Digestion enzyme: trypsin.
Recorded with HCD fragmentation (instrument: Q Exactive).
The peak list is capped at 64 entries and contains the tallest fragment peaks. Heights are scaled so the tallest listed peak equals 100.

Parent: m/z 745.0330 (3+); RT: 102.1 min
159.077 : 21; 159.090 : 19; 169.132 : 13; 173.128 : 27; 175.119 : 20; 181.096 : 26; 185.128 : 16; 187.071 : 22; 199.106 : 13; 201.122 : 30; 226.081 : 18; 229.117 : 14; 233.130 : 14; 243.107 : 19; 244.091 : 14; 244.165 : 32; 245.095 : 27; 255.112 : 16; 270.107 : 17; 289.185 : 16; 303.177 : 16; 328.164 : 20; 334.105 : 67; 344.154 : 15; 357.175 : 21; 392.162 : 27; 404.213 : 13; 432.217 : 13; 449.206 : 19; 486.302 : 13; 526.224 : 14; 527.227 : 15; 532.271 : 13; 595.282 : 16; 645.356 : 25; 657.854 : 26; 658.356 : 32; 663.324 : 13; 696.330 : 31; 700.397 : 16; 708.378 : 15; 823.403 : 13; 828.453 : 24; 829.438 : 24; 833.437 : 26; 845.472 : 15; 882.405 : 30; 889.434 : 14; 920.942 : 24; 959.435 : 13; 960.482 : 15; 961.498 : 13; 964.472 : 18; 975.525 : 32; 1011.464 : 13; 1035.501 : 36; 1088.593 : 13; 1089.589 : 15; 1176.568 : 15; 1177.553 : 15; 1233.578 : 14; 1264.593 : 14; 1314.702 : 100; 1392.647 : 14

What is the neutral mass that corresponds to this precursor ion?
Take the m/z, subtract 1.00728, multiply what remains by 3, and you get 2232.077 Da.

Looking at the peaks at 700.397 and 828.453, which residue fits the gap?
Measured gap 128.056 versus residue mass 128.059: a match to glutamine (Q).

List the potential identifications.
DAM[Oxidation]LENQTPELFQDVNKPK
P(correct): 99%
Alternatives: none

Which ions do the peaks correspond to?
{"y2": 244.165, "y4": 486.302, "y6": 700.397, "y7": 828.453, "y8": 975.525, "y11": 1314.702, "y11++": 657.854, "y12++": 708.378, "b2": 187.071, "b3": 334.105, "b3-CH4SO": 270.107, "a2": 159.077, "NQT internal": 344.154, "LEN internal": 357.175, "y11++ 13C": 658.356}
Probable second peptide in the scan: TVNDLEDSYGQQWTYEQR, charge 3, m/z 744.66; its peaks: y1 175.119, b2 201.122, y2 303.177, y3 432.217, y4 595.282, y5 696.330, y6 882.405